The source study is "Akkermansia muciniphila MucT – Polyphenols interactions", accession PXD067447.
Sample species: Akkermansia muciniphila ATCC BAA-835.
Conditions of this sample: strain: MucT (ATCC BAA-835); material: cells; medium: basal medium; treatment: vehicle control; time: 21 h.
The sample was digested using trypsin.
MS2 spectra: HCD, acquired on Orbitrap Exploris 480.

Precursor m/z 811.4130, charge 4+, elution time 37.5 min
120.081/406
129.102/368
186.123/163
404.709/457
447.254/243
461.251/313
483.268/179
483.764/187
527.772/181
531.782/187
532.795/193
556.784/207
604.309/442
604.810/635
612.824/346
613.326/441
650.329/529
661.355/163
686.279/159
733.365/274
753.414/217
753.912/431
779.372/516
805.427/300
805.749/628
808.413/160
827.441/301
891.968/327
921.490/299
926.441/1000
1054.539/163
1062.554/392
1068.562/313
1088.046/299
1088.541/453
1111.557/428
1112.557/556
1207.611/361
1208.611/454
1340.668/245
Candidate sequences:
1. HISHLYGLFPGTEWDVLNTPEYAEAVRK (prob. 60%)
Matched peaks: 1062.554 y(9), 531.782 y(9)++, 1088.046 y(19)++, 808.413 b(7), 404.709 b(7)++, 921.490 b(8), 461.251 b(8)++, 1068.562 b(9), 129.102 y(1)-H2O, 686.279 int. PGTEWD, 120.081 immonium F, 1088.541 y(19)++ isotope
Another precursor seems to contribute: RFEKGDIFVDLGKFEGVMTSR [z=3] - 650.329 y(6), 733.365 b(6), 779.372 y(7), 926.441 y(8), 1054.539 y(9), 1111.557 y(10), 1207.611 b(10)